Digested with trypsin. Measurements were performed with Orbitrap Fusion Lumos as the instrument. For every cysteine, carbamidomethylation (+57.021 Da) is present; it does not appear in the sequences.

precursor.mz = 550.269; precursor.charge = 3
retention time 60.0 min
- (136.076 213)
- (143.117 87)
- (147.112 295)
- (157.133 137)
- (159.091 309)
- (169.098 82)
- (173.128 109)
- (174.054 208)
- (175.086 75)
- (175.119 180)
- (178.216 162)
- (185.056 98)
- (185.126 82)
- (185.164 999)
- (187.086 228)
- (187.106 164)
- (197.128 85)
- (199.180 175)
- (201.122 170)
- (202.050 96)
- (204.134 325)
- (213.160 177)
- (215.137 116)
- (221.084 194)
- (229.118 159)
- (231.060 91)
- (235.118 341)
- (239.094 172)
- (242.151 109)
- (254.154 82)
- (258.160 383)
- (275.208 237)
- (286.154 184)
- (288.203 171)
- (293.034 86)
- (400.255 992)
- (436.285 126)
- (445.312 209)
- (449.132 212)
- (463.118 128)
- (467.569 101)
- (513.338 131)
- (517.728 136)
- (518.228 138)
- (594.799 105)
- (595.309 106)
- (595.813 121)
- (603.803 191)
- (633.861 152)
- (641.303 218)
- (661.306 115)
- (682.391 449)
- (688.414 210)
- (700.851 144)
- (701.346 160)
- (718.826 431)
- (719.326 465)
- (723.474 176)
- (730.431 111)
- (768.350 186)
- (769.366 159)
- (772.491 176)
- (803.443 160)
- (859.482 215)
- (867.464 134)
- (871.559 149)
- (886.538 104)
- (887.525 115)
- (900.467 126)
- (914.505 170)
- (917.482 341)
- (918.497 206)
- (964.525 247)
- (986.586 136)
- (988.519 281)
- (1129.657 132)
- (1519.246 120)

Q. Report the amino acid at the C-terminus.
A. The residue is lysine (K).

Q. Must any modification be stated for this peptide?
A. Yes; dioxidation on W5.

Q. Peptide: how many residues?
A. The peptide is 14 residues long.

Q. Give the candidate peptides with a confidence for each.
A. IVDDW[Dioxidation]ANDGWGLKK
Estimated confidence: 90%

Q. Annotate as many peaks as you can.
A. a2 at 185.164, y12²⁺ M+1 at 719.326, y12²⁺ at 718.826, y8 at 917.482, W immonium at 159.091, y1 at 147.112, y9 at 988.519, y2 at 275.208, internal DDW[Dioxidation] at 449.132, y6 at 688.414, y4 at 445.312, y10²⁺ at 603.803, y13²⁺ at 768.350, b2 at 213.160, y7 at 803.443, y8-NH3 at 900.467, y11²⁺ at 661.306, y10-H2O²⁺ at 594.799